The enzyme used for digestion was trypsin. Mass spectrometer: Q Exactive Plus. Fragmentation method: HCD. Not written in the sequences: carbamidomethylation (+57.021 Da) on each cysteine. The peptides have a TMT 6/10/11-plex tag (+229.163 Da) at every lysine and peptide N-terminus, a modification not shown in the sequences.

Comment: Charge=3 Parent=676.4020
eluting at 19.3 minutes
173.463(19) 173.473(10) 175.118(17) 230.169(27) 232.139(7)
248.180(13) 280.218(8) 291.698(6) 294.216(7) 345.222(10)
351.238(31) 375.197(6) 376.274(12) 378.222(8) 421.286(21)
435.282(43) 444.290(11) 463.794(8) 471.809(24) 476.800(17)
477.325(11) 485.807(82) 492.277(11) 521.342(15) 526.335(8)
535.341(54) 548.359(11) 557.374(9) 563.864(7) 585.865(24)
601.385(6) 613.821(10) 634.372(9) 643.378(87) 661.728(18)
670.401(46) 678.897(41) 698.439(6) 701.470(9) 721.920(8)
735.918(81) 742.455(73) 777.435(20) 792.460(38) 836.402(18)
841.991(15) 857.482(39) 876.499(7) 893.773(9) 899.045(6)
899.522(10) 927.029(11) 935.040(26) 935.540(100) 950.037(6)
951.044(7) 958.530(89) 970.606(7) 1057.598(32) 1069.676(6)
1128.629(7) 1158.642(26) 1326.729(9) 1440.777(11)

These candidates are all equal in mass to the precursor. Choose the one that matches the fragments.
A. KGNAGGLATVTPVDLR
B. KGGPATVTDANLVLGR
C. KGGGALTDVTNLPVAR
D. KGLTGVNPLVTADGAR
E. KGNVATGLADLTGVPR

KGGPATVTDANLVLGR, option B.

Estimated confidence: 99%
Identified fragments:
* 175.12 = y1+
* 230.17 = intact tag
* 232.14 = y2+
* 294.22 = b1++
* 345.22 = y3+
* 351.24 = b3++
* 435.28 = b5++
* 444.29 = y4+
* 476.80 = b6-H2O++
* 485.81 = b6++
* 526.34 = b7-H2O++
* 535.34 = b7++
* 557.37 = y5+
* 585.87 = b8++
* 634.37 = b9-H2O++
* 643.38 = b9++
* 670.40 = parent-H2O+++
* 678.90 = b10++
* 701.47 = b3+
* 735.92 = b11++
* 742.46 = y7+
* 792.46 = b12++
* 841.99 = b13++
* 857.48 = y8+
* 958.53 = y9+
* 970.61 = b6+
* 1057.60 = y10+
* 1069.68 = b7+
* 1158.64 = y11+
* 1326.73 = y13+
* 1440.78 = y15+